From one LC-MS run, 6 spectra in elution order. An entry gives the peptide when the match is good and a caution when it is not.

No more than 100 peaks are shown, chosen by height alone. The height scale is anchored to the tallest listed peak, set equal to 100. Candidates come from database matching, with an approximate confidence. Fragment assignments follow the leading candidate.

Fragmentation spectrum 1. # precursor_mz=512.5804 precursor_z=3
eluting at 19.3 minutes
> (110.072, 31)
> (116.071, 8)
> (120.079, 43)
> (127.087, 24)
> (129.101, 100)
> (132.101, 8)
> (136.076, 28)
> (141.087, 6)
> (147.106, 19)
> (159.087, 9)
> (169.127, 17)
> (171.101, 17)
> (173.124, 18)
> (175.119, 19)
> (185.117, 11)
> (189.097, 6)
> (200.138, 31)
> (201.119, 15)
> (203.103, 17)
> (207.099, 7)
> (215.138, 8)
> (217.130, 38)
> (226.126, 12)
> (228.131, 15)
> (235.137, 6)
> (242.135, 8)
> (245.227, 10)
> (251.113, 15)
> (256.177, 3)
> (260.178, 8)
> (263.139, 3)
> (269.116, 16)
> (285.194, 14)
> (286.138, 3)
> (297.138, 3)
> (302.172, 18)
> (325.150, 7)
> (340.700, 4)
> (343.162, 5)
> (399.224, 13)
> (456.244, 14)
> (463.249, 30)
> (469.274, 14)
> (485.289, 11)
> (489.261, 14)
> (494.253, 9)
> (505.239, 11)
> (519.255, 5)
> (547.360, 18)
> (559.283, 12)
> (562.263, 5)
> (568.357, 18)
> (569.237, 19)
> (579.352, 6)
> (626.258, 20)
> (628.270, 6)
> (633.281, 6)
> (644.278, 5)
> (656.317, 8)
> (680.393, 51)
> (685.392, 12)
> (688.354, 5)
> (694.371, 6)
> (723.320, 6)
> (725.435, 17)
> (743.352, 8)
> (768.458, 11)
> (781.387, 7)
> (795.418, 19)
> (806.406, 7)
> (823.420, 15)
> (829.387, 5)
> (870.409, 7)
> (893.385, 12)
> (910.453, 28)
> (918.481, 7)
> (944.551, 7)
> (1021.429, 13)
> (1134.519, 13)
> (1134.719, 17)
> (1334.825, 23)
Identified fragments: 129.101 a2 | 110.072 imm(H) | 136.076 imm(Y) | 1021.429 y9 | 1134.519 y10 | 656.317 y6 | 743.352 y7 | 633.281 y11 2+ | 519.255 y5
Putative IDs:
  GVLMIDYSHGNSNK with an M+1 precursor 70%

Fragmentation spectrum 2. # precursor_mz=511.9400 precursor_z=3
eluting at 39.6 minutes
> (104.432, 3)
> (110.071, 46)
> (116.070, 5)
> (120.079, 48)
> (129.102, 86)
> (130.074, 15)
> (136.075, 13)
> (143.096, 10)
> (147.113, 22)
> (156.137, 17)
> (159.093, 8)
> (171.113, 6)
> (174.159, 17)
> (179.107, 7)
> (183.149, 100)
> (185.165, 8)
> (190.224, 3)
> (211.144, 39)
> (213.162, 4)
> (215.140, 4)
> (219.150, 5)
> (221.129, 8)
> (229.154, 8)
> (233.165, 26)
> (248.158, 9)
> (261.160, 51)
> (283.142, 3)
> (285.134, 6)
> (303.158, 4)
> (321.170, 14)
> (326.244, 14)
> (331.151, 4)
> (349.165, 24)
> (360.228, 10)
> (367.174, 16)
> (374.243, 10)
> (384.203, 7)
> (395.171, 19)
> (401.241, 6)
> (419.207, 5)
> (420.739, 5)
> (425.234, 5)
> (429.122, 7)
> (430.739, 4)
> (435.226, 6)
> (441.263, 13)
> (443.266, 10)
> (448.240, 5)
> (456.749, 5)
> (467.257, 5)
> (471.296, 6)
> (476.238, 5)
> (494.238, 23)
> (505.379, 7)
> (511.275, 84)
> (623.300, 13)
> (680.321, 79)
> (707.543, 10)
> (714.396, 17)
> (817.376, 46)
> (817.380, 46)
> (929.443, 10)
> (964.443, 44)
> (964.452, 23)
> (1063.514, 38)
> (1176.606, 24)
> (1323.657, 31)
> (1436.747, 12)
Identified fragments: 183.149 a2 | 129.102 y1-H2O | 680.321 y8 | 261.160 internal-LF | 120.079 imm(F) | 110.071 imm(H) | 817.380 y9 | 211.144 b2 | 1063.514 y11 | 1323.657 y13 | 233.165 internal-LF-CO | 1176.606 y12 | 964.452 y10 | 147.113 y1 | 623.300 y7 | 1436.747 y14 | 360.228 internal-FLV | 374.243 internal-LFL | 248.158 y2 | 185.165 internal-LV-CO | 159.093 y3-H2O 2+ | 384.203 internal-VFH | 471.296 b4 | 285.134 internal-FH | 116.070 y2-NH3 2+ | 213.162 internal-LV
Putative IDs:
  PLFLVFHGGSGSSTK 99%
Mods: none
Molecular formula: C71H108N18O20
Calculated mass: 1532.7987 Da
Precursor mass error: -0.4 ppm
Share of listed intensity explained: 58%
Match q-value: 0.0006
Residues whose order the peaks leave open: G9-S13

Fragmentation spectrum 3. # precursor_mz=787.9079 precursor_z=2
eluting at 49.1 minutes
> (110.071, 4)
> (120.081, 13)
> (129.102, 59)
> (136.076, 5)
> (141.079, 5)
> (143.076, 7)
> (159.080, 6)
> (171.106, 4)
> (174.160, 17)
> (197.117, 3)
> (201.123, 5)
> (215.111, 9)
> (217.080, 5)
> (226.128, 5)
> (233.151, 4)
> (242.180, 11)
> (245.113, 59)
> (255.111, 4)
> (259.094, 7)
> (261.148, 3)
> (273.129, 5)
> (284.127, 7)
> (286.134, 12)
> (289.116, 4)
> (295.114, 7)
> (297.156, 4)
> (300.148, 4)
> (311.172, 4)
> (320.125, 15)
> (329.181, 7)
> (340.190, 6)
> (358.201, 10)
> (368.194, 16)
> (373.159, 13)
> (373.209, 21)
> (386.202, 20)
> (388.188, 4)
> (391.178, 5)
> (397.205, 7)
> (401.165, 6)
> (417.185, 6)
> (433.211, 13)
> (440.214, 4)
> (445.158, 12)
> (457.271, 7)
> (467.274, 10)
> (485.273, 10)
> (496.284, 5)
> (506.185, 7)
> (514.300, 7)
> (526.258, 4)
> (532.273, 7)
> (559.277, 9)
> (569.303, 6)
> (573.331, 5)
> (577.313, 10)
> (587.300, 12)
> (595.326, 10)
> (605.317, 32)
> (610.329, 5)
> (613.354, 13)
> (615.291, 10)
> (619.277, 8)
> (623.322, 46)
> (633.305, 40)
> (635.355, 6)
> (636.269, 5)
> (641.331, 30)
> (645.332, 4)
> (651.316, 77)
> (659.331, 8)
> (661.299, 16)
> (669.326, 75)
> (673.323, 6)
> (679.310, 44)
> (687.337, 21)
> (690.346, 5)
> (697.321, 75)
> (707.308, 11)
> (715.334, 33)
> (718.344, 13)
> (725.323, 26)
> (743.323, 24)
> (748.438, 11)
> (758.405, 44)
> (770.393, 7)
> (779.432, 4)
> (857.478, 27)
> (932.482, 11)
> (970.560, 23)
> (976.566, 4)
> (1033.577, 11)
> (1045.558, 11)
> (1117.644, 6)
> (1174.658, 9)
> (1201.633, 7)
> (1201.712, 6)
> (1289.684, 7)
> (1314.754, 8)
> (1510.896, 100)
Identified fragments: 245.113 y2 | 758.405 y8 | 857.478 y9 | 970.560 y10 | 373.209 y3 | 120.081 imm(F) | 718.344 b7 | 1174.658 y12 | 1289.684 y13 | 1117.644 y11 | 401.165 b4 | 159.080 a2 | 573.331 y5 | 690.346 a7 | 645.332 y13 2+
Putative IDs:
  ADVDGFLVGGASLKPE 99%
Mods: none
Molecular formula: C70H111N17O24
Calculated mass: 1573.7988 Da
Precursor mass error: +1.6 ppm
Share of listed intensity explained: 17%
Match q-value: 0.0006
Specificity: one end was not made by the enzyme
Residues whose order the peaks leave open: A1-V3, G9-A11, S12-L13, P15-E16

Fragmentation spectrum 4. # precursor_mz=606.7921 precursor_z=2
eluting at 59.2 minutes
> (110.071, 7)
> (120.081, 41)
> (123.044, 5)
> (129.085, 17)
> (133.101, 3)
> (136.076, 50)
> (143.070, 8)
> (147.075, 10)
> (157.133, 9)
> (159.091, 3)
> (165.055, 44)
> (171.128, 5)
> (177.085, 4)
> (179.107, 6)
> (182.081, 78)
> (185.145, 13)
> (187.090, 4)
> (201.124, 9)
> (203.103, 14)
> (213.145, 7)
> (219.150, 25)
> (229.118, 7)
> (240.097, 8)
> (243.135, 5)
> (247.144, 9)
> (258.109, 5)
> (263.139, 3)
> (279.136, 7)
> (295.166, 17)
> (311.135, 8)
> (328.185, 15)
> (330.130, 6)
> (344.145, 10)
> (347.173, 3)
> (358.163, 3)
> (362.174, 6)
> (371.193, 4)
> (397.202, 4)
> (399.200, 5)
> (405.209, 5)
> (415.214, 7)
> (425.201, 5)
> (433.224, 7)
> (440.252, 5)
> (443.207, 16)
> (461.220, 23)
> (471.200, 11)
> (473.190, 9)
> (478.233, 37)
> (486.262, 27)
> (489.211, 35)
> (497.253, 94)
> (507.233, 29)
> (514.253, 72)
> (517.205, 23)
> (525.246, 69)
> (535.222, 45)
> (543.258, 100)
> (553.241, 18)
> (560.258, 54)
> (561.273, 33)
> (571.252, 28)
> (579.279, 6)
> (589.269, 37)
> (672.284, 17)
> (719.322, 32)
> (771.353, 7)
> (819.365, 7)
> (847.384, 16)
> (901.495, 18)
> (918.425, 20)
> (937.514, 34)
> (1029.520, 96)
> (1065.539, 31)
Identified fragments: 182.081 y1 | 136.076 imm(Y) | 120.081 imm(F) | 719.322 b6 | 219.150 a2 | 918.425 b8 | 295.166 y2 | 847.384 b7 | 247.144 b2 | 362.174 b3
Putative IDs:
  FVDDLEQALY 80%

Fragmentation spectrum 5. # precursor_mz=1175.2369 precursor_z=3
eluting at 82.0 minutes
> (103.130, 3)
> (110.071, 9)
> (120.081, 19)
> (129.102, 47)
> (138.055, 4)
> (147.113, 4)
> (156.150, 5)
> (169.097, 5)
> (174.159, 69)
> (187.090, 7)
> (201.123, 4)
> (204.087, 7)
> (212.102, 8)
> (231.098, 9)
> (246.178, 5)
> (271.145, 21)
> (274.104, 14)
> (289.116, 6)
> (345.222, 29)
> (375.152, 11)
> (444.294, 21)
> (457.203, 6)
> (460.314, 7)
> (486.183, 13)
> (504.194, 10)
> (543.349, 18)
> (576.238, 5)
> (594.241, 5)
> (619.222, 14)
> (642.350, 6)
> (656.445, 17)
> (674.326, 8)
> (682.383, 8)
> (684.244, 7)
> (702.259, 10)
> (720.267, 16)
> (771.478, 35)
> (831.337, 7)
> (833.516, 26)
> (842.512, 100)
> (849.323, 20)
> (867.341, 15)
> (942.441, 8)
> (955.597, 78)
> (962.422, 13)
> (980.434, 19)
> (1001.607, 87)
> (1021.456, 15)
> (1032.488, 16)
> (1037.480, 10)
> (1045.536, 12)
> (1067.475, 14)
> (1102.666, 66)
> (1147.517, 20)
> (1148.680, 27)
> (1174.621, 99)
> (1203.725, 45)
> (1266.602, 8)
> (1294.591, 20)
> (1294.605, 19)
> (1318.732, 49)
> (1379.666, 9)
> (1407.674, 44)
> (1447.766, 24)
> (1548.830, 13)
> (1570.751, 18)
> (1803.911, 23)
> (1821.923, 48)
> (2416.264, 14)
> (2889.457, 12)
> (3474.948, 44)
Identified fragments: 842.512 y8 | 955.597 y9 | 1102.666 y10 | 1318.732 y12 | 1821.923 y17 | 1203.725 y11 | 771.478 y7 | 345.222 y3 | 1447.766 y13 | 1803.911 y17-H2O | 444.294 y4 | 120.081 imm(F) | 656.445 y6 | 274.104 internal-SGE | 1548.830 y14 | 375.152 internal-SGET | 110.071 imm(H) | 231.098 internal-ET
Putative IDs:
  QDSFAANWGVM(+15.99)VSHRSGETEDTFIADLVVGLR 85%
Mods: oxidation on M11
Molecular formula: C153H235N43O51S
Calculated mass: 3522.6838 Da
Precursor mass error: +1.4 ppm
Share of listed intensity explained: 40%
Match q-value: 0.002
Specificity: one end was not made by the enzyme
Residues whose order the peaks leave open: Q1-R15, S16-E18, L27-V28, G30-R32

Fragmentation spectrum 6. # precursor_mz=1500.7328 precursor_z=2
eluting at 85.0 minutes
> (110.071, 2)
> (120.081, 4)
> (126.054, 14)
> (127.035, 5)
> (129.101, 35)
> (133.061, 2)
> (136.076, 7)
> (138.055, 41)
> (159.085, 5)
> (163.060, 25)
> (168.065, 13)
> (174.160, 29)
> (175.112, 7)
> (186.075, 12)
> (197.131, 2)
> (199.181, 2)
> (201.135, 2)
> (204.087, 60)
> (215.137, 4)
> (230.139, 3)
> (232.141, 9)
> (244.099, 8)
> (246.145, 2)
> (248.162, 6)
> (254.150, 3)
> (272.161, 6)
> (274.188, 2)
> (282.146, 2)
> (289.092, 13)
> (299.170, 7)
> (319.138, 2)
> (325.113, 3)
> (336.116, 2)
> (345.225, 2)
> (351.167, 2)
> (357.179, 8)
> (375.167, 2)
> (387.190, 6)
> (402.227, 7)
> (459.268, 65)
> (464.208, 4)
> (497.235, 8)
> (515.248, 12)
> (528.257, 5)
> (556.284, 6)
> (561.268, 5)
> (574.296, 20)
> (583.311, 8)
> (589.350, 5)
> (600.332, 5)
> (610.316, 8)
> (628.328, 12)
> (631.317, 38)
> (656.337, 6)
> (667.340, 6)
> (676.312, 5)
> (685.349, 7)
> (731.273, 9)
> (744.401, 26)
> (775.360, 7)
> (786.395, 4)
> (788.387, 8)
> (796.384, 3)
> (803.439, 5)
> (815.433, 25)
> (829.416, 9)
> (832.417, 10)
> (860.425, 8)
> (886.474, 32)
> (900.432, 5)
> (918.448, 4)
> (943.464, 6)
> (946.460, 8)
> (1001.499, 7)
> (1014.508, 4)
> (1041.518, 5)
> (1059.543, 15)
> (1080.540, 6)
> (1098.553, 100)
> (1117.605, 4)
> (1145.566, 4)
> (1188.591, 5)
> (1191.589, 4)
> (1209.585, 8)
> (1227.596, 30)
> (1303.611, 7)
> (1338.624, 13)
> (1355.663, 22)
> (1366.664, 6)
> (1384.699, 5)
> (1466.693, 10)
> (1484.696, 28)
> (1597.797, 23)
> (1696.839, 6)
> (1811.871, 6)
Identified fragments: 1098.553 y12 | 459.268 y5 | 631.317 y7 | 886.474 y10 | 1227.596 y13 | 1484.696 y15 | 744.401 y8 | 815.433 y9 | 1597.797 y16 | 1355.663 y14 | 574.296 y6 | 1059.543 b10 | 1338.624 y14-NH3 | 515.248 b5 | 628.328 b6 | 1466.693 y15-H2O | 832.417 b8 | 232.141 y2 | 1209.585 y13-H2O | 497.235 b5-H2O | 610.316 b6-H2O | 946.460 b9 | 357.179 internal-IDQ | 1001.499 y11 | 1303.611 b12 | 299.170 internal-QLG | 685.349 b7 | 1811.871 y18 | 1696.839 y17 | 1080.540 y12-H2O | 272.161 b3 | 387.190 b4 | 667.340 b7-H2O | 600.332 a6 | 1188.591 b11 | 120.081 imm(F) | 254.150 b3-H2O | 319.138 internal-GFN | 345.225 y3
Putative IDs:
  SAIDQLGFNLEDVLEQEPDAALGN(+0.98)GGLGR with an M+1 precursor 90%
Mods: deamidation on N24
Molecular formula: C128H203N35O48
Calculated mass: 2998.4520 Da
Share of listed intensity explained: 57%
Residues whose order the peaks leave open: S1-I3, G28-R29

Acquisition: Protease for the digest: trypsin.